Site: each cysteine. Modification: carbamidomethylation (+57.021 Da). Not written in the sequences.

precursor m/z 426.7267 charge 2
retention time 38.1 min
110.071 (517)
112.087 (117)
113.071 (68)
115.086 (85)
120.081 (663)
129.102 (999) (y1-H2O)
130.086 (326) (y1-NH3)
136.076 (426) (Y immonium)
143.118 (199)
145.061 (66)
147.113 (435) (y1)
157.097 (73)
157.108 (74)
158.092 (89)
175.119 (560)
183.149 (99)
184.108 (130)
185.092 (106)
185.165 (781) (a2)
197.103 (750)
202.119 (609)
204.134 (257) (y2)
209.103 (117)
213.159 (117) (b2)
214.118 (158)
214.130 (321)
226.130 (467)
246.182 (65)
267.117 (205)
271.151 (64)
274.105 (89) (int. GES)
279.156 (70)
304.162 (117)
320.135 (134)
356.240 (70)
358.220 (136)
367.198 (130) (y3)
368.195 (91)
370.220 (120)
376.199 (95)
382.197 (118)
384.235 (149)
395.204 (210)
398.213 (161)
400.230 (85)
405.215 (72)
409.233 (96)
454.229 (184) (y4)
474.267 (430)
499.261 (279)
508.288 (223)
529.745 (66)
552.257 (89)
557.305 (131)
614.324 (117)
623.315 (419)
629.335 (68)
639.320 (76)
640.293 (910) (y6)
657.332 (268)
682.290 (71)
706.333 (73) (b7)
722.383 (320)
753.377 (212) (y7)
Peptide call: VIGESYGK
Posterior probability: 99%
Modified residues: none; Formula: C38H61N9O13; Theoretical neutral mass: 851.4389 Da; Cleavages seen: 6 of 7; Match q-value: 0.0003; Source protein: AraC family transcriptional regulator (GQ588_04065, A0A857DGX9); Protein positions: 29-36; Measured neutral mass: 851.439 Da; Residues the ladder does not order: G3-E4

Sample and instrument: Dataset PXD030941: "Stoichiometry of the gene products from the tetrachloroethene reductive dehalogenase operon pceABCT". Material from Dehalobacter restrictus was analysed. Proteins were digested with trypsin. Acquisition details: instrument Orbitrap Exploris 480, fragmentation HCD.